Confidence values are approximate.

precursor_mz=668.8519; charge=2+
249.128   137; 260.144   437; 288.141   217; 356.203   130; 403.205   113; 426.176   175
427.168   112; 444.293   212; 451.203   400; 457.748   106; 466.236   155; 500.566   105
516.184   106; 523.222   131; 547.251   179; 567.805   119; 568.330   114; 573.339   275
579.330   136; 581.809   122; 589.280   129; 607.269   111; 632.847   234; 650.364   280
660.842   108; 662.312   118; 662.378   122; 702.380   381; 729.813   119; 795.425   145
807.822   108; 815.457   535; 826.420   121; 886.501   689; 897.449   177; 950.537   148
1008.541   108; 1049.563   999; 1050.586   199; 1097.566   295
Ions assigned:
  444.293 y4
  573.339 y5 +E
  702.380 y6 +E
  815.457 y7 +L
  886.501 y8 +A
  1049.563 y9 +Y
  288.141 b2 +C(+71.04)L
  451.203 b3 +Y
  260.144 a2
Putative peptide: C(+71.04)LYALEEGIVR
Conf.: 99%
Mods: propionamide on C1
Error: +2.7 ppm
Species: Homo sapiens
Precursor neutral mass: 1335.689 Da

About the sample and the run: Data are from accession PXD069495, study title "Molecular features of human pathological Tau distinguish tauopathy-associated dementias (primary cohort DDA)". In terms of species, the sample is from Homo sapiens. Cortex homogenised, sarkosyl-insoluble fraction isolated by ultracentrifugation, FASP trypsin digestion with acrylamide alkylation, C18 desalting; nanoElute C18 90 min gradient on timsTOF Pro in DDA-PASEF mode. Recorded for this sample: material: cerebral cortex; clinical group: chronic traumatic encephalopathy; extract: sarkosyl-insoluble fraction. Digestion protease: trypsin. The spectra were recorded on timsTOF Pro.